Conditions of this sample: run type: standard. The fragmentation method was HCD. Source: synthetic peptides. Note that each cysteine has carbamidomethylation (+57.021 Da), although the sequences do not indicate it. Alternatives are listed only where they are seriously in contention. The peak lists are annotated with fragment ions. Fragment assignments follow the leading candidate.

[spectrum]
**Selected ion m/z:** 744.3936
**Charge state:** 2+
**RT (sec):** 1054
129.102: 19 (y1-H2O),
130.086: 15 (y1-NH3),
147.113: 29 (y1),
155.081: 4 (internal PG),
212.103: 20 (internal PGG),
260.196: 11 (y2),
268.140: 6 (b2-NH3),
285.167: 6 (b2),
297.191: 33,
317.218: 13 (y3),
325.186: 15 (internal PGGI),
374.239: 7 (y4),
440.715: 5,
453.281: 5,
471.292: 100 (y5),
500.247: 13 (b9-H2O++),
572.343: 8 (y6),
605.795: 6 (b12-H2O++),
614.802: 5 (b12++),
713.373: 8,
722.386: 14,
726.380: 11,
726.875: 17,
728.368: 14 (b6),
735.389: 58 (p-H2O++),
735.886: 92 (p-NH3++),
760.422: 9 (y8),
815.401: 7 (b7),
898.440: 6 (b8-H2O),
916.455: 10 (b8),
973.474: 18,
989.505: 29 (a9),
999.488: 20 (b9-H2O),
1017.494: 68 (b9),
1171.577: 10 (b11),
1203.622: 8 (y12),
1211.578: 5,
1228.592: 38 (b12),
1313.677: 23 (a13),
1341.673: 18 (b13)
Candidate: QRLSNESTTPGGIK (high)
Mods: none | Calculated mass: 1486.7740 Da | Order not fixed by the main ion series: Q1-R2, L3-E6